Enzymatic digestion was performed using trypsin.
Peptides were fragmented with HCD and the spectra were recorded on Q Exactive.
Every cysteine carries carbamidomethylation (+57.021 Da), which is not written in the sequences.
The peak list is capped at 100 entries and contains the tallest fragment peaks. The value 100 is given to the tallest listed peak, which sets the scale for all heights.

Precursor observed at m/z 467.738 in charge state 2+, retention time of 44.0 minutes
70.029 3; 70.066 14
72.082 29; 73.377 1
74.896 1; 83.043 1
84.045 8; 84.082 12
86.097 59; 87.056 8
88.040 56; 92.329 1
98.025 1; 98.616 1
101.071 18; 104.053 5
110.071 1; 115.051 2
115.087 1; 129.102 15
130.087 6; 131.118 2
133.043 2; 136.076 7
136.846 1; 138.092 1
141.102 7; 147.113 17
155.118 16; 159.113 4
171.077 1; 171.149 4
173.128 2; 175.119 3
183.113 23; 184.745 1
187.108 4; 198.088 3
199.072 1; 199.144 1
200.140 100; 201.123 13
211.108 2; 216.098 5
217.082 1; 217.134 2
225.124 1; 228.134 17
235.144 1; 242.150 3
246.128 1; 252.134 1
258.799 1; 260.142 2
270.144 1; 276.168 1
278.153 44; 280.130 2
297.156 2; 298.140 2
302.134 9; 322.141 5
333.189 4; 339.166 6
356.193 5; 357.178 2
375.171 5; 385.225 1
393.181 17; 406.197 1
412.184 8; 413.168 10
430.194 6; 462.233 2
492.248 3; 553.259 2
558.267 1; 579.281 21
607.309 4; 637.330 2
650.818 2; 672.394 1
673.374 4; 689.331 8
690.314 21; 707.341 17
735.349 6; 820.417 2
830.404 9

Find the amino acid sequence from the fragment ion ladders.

The precursor ion (m/z 467.738, charge 2+) has a neutral mass of 933.461 Da.

From a start of water plus a proton (19.018), the y ions read from the C-terminal end:
y1 147.113: +128.095 = K
y2 278.153: +131.040 = M
y3 393.181: +115.028 = D
y4 492.248: +99.067 = V
y5 579.281: +87.033 = S
y6 707.341: +128.060 = Q
y7 820.417: +113.076 = L/I
Gap between the last y ion and the whole peptide (MH+): 114.05 = N

Starting from a proton (1.007), the b series reads from the N-terminus:
b2 228.134: +227.127 = tentatively A + R, or L/I + N, or Q + V, order unknown
b3 356.193: +128.059 = Q

Peptide match NLQSVDMK; calc. mass 933.459 Da. The masses do not tell L from I, so that choice is not read from the ladders.

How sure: almost certain
Fragment matches:
mz,ion
72.082,immonium V
84.045,immonium Q-NH3
84.082,immonium K-NH3
86.097,immonium L/I
87.056,a1
88.040,immonium D
101.071,immonium Q
104.053,immonium M
129.102,y1-H2O
130.087,y1-NH3
147.113,y1
159.113,SV-CO internal
187.108,SV internal
198.088,QS-H2O internal
200.140,a2
211.108,b2-NH3
216.098,QS internal
228.134,b2
242.150,LQ internal
260.142,y2-H2O
278.153,y2
302.134,SVD internal
339.166,b3-NH3
356.193,b3
375.171,y3-H2O
393.181,y3
430.194,QSVD internal
492.248,y4
579.281,y5
689.331,y6-H2O
690.314,y6-NH3
707.341,y6
820.417,y7